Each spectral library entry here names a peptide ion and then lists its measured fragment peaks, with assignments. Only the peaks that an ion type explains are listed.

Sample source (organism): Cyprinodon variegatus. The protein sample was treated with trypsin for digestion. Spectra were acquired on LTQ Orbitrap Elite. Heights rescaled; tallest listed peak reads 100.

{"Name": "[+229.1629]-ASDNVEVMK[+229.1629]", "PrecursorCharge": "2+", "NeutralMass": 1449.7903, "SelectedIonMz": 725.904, "mz": [230.170,273.212,301.208,317.109,343.162,360.244,376.276,388.239,416.178,503.266,507.316,589.314,606.385,617.309,688.382,716.378,735.427,817.426,828.391,834.496,845.420,916.493,944.487,948.538,1075.524,1150.606,1450.796], "rel": [100.0,20.6,19.7,5.6,3.0,5.9,26.7,9.4,2.6,54.2,25.7,5.6,17.4,45.2,25.2,23.5,18.5,16.9,2.7,7.2,52.2,7.8,17.3,10.3,5.9,5.2,43.6], "label": ["intact tag","a(1)","b(1)","int. SDN","int. NVE","a(2)","y(1)","b(2)","int. SDNV","b(3)","y(2)","a(4)","y(3)","b(4)","a(5)","b(5)","y(4)","a(6)","b(6)-NH3","y(5)","b(6)","a(7)","b(7)","y(6)","b(8)","y(8)","precursor"]}
Estimated confidence: firm, 99%